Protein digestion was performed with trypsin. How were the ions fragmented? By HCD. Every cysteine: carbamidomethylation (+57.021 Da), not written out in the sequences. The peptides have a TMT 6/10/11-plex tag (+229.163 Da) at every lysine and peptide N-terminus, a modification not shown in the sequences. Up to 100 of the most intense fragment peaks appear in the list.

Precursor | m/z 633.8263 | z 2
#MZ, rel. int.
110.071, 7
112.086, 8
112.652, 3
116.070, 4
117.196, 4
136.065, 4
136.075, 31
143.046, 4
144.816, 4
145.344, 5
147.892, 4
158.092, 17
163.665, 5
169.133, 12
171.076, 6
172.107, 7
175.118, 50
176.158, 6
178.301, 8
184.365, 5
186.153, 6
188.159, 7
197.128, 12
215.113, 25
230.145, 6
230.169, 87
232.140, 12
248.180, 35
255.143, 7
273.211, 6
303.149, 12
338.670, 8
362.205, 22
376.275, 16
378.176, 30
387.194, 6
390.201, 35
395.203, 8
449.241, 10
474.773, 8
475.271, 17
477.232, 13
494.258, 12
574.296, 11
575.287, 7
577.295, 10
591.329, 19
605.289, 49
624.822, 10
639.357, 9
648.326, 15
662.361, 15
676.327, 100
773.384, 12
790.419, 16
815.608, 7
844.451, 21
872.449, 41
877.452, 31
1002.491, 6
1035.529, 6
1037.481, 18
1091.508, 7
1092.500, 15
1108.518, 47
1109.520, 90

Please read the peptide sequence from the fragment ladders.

The precursor appears at m/z 633.8263 with charge 2+; its neutral mass is 1265.638 Da.

The y series is read from the C-terminus and starts from water plus a proton (19.018):
y1 175.118: +156.100 = R
y2 232.140: +57.022 = G
y3 395.203: +163.063 = Y
y5 591.329: +196.126 = possibly P + V (order not shown)
y6 662.361: +71.032 = A
y7 790.419: +128.058 = Q
y8 877.452: +87.033 = S
What is left from the last y ion to MH+: 389.19 = C(+57.02) with the terminal +229.16

In the b series, reading runs from the N-terminus and begins at a proton (1.007):
b1 390.201: +389.194 = C(+57.02) with the terminal +229.16
b2 477.232: +87.031 = S
b3 605.289: +128.057 = Q
b4 676.327: +71.038 = A
b5 773.384: +97.057 = P
b6 872.449: +99.065 = V
The last b ion falls 376.19 short of MH+ minus water, which corresponds to a gap, left open

So the match is CSQAPVYGR, and its mass works out to 1265.639 Da.

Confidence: almost certain, 99%
Identified fragments: imm. R-NH3 112.086, imm. Y 136.075, y1-NH3 158.092, internal PV-CO 169.133, y1 175.118, internal PV 197.128, y2-NH3 215.113, cleaved tag 230.169, y2 232.140, a1 362.205, y3-NH3 378.176, b1 390.201, y3 395.203, a2 449.241, b2 477.232, y5-NH3 574.296, a3 577.295, y5 591.329, b3 605.289, p-H2O^2 624.822, y6 662.361, b4 676.327, b5 773.384, y7 790.419, a6 844.451, b6 872.449, y8 877.452